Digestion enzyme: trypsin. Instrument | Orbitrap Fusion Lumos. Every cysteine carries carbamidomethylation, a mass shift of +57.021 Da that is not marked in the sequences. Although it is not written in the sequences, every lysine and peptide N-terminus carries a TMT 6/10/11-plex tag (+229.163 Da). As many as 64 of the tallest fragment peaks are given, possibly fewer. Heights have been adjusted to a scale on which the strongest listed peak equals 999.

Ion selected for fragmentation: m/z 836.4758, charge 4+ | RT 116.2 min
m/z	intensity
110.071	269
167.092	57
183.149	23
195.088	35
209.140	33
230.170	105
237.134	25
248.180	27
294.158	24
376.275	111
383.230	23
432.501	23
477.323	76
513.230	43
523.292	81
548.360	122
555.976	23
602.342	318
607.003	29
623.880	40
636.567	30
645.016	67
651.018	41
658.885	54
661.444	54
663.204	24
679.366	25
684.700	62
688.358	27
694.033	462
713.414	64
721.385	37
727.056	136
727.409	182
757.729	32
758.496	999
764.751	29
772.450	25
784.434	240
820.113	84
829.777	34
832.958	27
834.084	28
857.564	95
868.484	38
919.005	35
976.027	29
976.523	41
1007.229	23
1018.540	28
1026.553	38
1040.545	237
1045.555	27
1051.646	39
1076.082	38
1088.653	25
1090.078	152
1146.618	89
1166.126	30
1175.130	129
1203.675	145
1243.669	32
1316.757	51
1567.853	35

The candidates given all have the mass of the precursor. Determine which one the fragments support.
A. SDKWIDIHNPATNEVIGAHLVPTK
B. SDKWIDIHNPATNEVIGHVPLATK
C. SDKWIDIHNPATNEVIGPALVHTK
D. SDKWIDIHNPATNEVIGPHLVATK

Answer: B, SDKWIDIHNPATNEVIGHVPLATK.

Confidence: almost certain
Interpreted peaks: Imm-H (110.07), internal-GH-CO (167.09), internal-GH (195.09), internal-HV-CO (209.14), cleaved tag (230.17), internal-HV (237.13), internal-GHV (294.16), y1 (376.28), internal-PLAT (383.23), y2 (477.32), internal-PATNE (513.23), b9 3+ (523.29), y3 (548.36), b6 2+ (602.34), b13 3+ (651.02), b7 2+ (658.89), y4 (661.44), b14 3+ (694.03), b15 3+ (727.06), b8 2+ (727.41), y5 (758.50), b16 3+ (764.75), internal-DKWI (772.45), b9 2+ (784.43), b10 2+ (832.96), y6 (857.56), b11 2+ (868.48), b12 2+ (919.01), b13 2+ (976.03), b13 2+ 13C (976.52), b14 2+ (1040.55), y8 (1051.65), b5 (1088.65), b15 2+ (1090.08), b16 2+ (1146.62), b17-H2O 2+ (1166.13), b17 2+ (1175.13), b6 (1203.68), b18 2+ (1243.67), b7 (1316.76), b9 (1567.85)